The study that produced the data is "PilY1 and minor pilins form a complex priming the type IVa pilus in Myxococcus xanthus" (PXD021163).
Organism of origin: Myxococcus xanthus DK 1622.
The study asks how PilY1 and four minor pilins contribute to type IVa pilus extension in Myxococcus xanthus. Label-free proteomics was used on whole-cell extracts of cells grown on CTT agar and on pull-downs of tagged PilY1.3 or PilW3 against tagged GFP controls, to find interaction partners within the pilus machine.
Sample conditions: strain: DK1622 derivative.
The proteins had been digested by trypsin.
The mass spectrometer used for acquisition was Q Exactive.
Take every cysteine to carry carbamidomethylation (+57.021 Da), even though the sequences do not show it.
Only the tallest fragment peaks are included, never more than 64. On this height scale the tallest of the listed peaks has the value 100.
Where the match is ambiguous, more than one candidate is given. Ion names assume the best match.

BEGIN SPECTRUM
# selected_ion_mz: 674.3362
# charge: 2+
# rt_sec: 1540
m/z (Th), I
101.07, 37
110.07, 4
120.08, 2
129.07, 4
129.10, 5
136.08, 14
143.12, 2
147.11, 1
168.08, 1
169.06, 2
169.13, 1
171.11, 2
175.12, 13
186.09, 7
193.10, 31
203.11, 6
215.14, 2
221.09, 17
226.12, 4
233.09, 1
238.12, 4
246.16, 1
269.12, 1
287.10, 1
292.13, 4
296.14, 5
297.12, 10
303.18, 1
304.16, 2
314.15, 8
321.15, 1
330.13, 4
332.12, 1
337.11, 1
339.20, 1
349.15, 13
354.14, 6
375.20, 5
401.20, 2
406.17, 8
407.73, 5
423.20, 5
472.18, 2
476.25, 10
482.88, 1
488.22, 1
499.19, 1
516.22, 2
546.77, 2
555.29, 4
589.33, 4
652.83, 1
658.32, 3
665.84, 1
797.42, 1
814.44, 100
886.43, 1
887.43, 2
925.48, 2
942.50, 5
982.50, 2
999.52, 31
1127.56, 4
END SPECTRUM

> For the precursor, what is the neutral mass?
1346.658 Da; that is (m/z − 1.00728) times 2.

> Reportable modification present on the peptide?
No.

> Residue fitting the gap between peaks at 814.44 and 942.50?
gap=128.06; residue=glutamine (Q); residue mass=128.06

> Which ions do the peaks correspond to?
y(1) +R at 175.12, y(2) +E at 304.16, y(3) +A at 375.20, y(4) +T at 476.25, y(5) +L at 589.33, y(7) +PQ at 814.44, y(7)^2 at 407.73, y(8) +Q at 942.50, y(9) +G at 999.52, y(10) +Q at 1127.56, b(2) +GY at 221.09, b(3) +Q at 349.15, b(4) +G at 406.17, y(7)-NH3 at 797.42, y(8)-NH3 at 925.48, y(9)-NH3 at 982.50, y(10)-H2O^2 at 555.29, b(3)-NH3 at 332.12, b(5)-H2O at 516.22, a(2) at 193.10, a(3) at 321.15, int. QG at 186.09, int. LT at 215.14, int. QP at 226.12, int. YQ at 292.13, int. QGQ at 314.15, int. PQL at 339.20, immonium Q at 101.07, immonium Y at 136.08

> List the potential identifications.
GYQGQPQLTAER [very high, 99%]

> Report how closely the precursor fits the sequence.
The calculated m/z comes out at 674.3362, for an error of 0.0 ppm.

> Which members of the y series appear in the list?
y1, y2, y3, y4, y5, y7, y8, y9 and y10.